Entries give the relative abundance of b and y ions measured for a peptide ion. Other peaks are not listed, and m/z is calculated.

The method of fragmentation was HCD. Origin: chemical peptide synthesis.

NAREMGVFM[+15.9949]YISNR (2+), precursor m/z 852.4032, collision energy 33
175.119 | 100 y1
186.087 | 8 b2
289.162 | 13 y2
342.188 | 31 b3
376.194 | 38 y3
471.231 | 15 b4
489.278 | 11 y4
526.736 | 11 b9²⁺
652.341 | 34 y5
659.293 | 9 b6
758.361 | 27 b7
905.430 | 30 b8
946.445 | 12 y7

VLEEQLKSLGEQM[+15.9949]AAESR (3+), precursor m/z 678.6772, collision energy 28
175.119 | 9 y1
213.160 | 60 b2
262.151 | 22 y2
340.655 | 6 y6²⁺
342.202 | 9 b3
391.194 | 17 y3
404.685 | 11 y7²⁺
462.231 | 24 y4
471.245 | 7 b4
497.717 | 7 y9²⁺
533.268 | 39 y5
554.259 | 2 y10²⁺
597.775 | 3 y11²⁺
599.304 | 8 b5
613.835 | 2 b11²⁺
661.822 | 26 y12²⁺
677.864 | 7 b12²⁺
680.303 | 32 y6
712.388 | 3 b6
718.364 | 21 y13²⁺
751.382 | 10 b13²⁺
782.393 | 16 y14²⁺
808.362 | 18 y7
846.915 | 39 y15²⁺
911.436 | 100 y16²⁺
927.515 | 8 b8
967.978 | 26 y17²⁺
994.426 | 22 y9
1040.599 | 4 b9
1107.510 | 6 y10
1194.542 | 14 y11
1226.663 | 2 b11
1322.637 | 2 y12

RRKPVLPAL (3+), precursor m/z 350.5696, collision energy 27
132.102 | 30 y1
157.108 | 1 b2²⁺
203.139 | 1 y2
221.156 | 1 b3²⁺
300.192 | 1 y3
313.210 | 1 b2
319.216 | 5 b5²⁺
375.758 | 37 b6²⁺
424.285 | 32 b7²⁺
441.304 | 1 b3
459.803 | 100 b8²⁺
637.426 | 1 b5
750.510 | 2 b6
847.562 | 1 b7

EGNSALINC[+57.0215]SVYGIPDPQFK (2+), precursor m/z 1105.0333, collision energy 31
147.113 | 2 y1
187.071 | 1 b2
294.181 | 9 y2
301.114 | 3 b3
388.146 | 2 b4
422.240 | 2 y3
459.183 | 6 b5
519.293 | 100 y4
572.267 | 9 b6
634.320 | 3 y5
685.352 | 3 b7
731.372 | 73 y6
799.394 | 2 b8
844.456 | 5 y7
901.478 | 13 y8
959.425 | 1 b9
1064.541 | 11 y9
1163.609 | 3 y10
1250.642 | 6 y11
1410.672 | 3 y12
1524.715 | 9 y13
1637.799 | 4 y14
1750.883 | 1 y15